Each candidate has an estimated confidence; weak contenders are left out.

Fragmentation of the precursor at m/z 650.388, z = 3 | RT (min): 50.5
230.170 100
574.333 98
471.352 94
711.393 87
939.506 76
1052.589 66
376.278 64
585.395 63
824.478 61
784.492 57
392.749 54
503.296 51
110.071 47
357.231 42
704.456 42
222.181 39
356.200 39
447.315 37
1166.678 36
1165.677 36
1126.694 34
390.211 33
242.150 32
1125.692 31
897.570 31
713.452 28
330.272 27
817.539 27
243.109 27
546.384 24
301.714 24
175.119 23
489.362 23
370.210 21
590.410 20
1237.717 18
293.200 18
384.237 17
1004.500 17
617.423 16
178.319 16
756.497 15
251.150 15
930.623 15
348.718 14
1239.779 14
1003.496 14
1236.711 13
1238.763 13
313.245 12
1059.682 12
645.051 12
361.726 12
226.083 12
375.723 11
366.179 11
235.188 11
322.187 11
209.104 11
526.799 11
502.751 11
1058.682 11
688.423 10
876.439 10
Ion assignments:
110.071 → Imm-H
175.119 → y1
209.104 → int(HA)
230.170 → cleaved tag
242.150 → int(ALG)
243.109 → int(NQ)
251.150 → int(LH)
293.200 → b3^2
322.187 → int(LHA)
330.272 → a1
348.718 → b4-17^2
356.200 → y7^2
357.231 → b4^2
366.179 → int(DLH)
384.237 → b5-17^2
390.211 → y4
392.749 → b5^2
471.352 → b2
503.296 → y5
526.799 → y10^2
574.333 → y6
585.395 → b3
688.423 → b10^2
711.393 → y7
713.452 → b4
756.497 → a5
784.492 → b5
824.478 → y8
897.570 → b6
939.506 → y9
1052.589 → y10
1125.692 → b8
1126.694 → b8 iso1
1165.677 → y11
1166.678 → y11 iso1
1236.711 → y12
1237.717 → y12 iso1
1238.763 → b9
Call: K[TMT6plex]LNQALLDLHALGSAR (confidence 0.98)
Modified residues: a TMT 6/10/11-plex tag on K1; Calculated monoisotopic mass: 1948.1421 Da; Explained intensity: 73%; Cleavages seen: 12 of 15; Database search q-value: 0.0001; Protein: Ferritin light chain (FTL, P02792); Residues: 106-121; Taxon: Homo sapiens; Measured neutral mass: 1948.142 Da

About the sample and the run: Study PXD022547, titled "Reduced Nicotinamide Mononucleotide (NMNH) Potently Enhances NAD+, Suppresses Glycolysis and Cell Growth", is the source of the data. The analysed material came from Homo sapiens. Sample conditions: material: cultured cells. The digesting enzyme was trypsin. The instrument was Orbitrap Fusion Lumos, and the fragmentation method was HCD.